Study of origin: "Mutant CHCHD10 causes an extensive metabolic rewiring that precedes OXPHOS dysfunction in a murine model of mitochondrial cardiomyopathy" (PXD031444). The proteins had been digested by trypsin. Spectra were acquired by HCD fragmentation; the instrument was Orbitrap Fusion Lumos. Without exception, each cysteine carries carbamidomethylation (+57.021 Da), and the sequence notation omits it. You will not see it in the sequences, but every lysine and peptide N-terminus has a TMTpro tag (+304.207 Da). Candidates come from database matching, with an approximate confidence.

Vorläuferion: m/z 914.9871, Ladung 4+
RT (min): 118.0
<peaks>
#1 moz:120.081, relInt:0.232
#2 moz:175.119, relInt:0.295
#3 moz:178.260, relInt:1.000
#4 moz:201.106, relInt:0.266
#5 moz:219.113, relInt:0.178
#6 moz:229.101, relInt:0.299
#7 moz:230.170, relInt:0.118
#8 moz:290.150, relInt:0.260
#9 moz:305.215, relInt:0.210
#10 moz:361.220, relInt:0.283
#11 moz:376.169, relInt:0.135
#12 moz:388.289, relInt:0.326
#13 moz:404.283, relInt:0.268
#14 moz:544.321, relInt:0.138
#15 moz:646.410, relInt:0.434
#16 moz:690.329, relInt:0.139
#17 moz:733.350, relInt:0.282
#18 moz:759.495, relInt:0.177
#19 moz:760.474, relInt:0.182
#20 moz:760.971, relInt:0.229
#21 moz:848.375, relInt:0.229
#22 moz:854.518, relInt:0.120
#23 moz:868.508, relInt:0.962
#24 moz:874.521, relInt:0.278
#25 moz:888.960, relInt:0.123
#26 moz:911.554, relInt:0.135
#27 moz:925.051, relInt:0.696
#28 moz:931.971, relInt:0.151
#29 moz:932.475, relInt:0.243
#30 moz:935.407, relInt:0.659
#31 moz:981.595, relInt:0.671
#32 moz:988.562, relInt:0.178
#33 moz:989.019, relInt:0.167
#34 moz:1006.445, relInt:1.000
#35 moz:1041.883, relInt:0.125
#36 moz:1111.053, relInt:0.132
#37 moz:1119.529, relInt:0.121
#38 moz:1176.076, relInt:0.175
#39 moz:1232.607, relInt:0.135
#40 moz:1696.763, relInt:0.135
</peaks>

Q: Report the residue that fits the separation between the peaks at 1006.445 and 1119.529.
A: Observed difference: 113.084. Matching residue: leucine or isoleucine (L/I). Residue mass: 113.084.

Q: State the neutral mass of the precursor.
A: M = (m/z − 1.00728) × 4 = 3655.919 Da.

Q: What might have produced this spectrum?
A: VLELDNVKSEIIPMFSNLASDEQDSVR (prob. 99%)

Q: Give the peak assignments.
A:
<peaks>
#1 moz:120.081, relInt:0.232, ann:F immonium
#2 moz:175.119, relInt:0.295, ann:y1
#3 moz:178.260, relInt:1.000, ann:?
#4 moz:201.106, relInt:0.266, ann:int(PM-CO)
#5 moz:219.113, relInt:0.178, ann:?
#6 moz:229.101, relInt:0.299, ann:int(PM)
#7 moz:230.170, relInt:0.118, ann:?
#8 moz:290.150, relInt:0.260, ann:?
#9 moz:305.215, relInt:0.210, ann:cleaved tag
#10 moz:361.220, relInt:0.283, ann:y3
#11 moz:376.169, relInt:0.135, ann:int(PMF)
#12 moz:388.289, relInt:0.326, ann:?
#13 moz:404.283, relInt:0.268, ann:b1
#14 moz:544.321, relInt:0.138, ann:?
#15 moz:646.410, relInt:0.434, ann:b3
#16 moz:690.329, relInt:0.139, ann:int(PMFSNL)
#17 moz:733.350, relInt:0.282, ann:y6
#18 moz:759.495, relInt:0.177, ann:b4
#19 moz:760.474, relInt:0.182, ann:b8^2
#20 moz:760.971, relInt:0.229, ann:b8^2 isotope
#21 moz:848.375, relInt:0.229, ann:y7
#22 moz:854.518, relInt:0.120, ann:?
#23 moz:868.508, relInt:0.962, ann:b10^2
#24 moz:874.521, relInt:0.278, ann:b5
#25 moz:888.960, relInt:0.123, ann:?
#26 moz:911.554, relInt:0.135, ann:?
#27 moz:925.051, relInt:0.696, ann:b11^2
#28 moz:931.971, relInt:0.151, ann:?
#29 moz:932.475, relInt:0.243, ann:?
#30 moz:935.407, relInt:0.659, ann:y8
#31 moz:981.595, relInt:0.671, ann:b12^2
#32 moz:988.562, relInt:0.178, ann:b6
#33 moz:989.019, relInt:0.167, ann:?
#34 moz:1006.445, relInt:1.000, ann:y9
#35 moz:1041.883, relInt:0.125, ann:?
#36 moz:1111.053, relInt:0.132, ann:?
#37 moz:1119.529, relInt:0.121, ann:y10
#38 moz:1176.076, relInt:0.175, ann:?
#39 moz:1232.607, relInt:0.135, ann:?
#40 moz:1696.763, relInt:0.135, ann:?
</peaks>

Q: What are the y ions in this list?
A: y1, y3, y6, y7, y8, y9 and y10.

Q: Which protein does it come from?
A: Serine/threonine-protein phosphatase 2A 65 kDa regulatory subunit A alpha isoform (Ppp2r1a, Q76MZ3), residues 195 to 221.

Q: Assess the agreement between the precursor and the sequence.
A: Using the theoretical m/z of 914.9889, one obtains an error of -1.9 ppm.